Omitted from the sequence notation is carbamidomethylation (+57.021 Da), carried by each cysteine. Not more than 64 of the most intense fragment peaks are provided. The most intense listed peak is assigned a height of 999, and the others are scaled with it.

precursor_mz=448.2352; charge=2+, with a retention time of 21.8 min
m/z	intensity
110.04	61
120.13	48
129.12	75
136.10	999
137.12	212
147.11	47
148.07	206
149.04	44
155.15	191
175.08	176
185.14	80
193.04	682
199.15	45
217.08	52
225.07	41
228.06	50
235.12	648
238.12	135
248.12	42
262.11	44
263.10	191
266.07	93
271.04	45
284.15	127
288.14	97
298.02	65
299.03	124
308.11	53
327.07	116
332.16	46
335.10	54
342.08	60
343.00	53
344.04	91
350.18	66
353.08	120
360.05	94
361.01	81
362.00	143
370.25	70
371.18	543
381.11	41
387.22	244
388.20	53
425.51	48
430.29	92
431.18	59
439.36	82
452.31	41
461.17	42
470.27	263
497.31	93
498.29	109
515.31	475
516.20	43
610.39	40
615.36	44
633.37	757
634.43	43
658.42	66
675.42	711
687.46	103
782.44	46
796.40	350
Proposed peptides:
  VYYVSEK[+8.0142] (0.99)
Elemental formula: C36[13C]6H62N6[15N]2O13; Calculated mass: 894.4578 Da; Matched intensity: 44%; Backbone bonds with an ion: 6 of 6; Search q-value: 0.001; Taxon: Homo sapiens; Neutral mass: 894.456 Da; Residues whose order the peaks leave open: none
Interpreted peaks: 155.15 [y1+]; 284.15 [y2+]; 371.18 [y3+]; 470.27 [y4+]; 633.37 [y5+]; 796.40 [y6+]; 263.10 [b2+]; 266.07 [y2-H2O+]; 452.31 [y4-H2O+]; 615.36 [y5-H2O+]; 235.12 [a2+]; 497.31 [a4+]; 439.36 [precursor-H2O++]; 136.10 [immonium Y]; 634.43 [y5+ M+1]

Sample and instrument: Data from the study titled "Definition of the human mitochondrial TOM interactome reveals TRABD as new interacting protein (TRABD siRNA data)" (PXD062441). The sample originates from Homo sapiens. Sample details: strain: HEK293 Flp-In T-REx; material: whole cell lysate; medium: SILAC DMEM high glucose with 10% dialyzed FBS; time: 72 h after siRNA transfection; silac mix: TRABD siRNA versus non-targeting siRNA. Protease used: trypsin. Acquisition details: instrument Orbitrap Ascend, fragmentation HCD. Fragment tolerance: 0.5 m/z.